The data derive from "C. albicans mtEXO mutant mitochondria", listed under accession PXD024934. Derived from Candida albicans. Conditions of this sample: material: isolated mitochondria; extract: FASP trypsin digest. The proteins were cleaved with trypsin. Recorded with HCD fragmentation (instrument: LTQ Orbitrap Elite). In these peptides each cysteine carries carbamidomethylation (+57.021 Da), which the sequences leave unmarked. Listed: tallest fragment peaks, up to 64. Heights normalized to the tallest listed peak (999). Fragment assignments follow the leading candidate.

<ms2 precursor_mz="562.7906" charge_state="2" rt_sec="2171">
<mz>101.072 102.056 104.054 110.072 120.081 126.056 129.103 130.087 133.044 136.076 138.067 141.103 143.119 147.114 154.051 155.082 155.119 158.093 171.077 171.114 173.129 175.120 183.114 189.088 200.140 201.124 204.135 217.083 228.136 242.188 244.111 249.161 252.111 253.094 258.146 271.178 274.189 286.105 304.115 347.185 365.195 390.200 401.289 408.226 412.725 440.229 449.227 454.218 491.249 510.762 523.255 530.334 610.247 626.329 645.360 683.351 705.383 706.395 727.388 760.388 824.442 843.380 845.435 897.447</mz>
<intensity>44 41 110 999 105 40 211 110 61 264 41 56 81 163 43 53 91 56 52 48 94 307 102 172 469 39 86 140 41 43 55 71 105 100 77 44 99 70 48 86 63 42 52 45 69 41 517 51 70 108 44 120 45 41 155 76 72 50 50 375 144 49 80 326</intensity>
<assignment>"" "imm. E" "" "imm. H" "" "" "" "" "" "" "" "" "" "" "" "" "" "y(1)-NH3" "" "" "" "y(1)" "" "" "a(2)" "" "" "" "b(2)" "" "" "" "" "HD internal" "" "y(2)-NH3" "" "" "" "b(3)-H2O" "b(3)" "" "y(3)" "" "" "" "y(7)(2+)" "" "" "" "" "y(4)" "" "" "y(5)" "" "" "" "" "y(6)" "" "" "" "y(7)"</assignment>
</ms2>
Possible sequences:
* NIHDDEIIR, 0.99
PTMs: none
Intensity explained: 49%
Bonds covered: 6 of 8
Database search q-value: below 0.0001
Protein match: Cyclin-D1-binding protein 1-like N-terminal domain-containing protein (CAALFM_CR09660WA, A0A1D8PU13)
Organism: Candida albicans
Observed mass: 1123.567 Da
Order not fixed by the main ion series: N1-I2
Apparently also in the isolation window: SESITITNEK [z=2] - y(1) 147.114, b(2) 217.083, b(3) 304.115, y(3) 390.200, y(4) 491.249, y(6) 705.383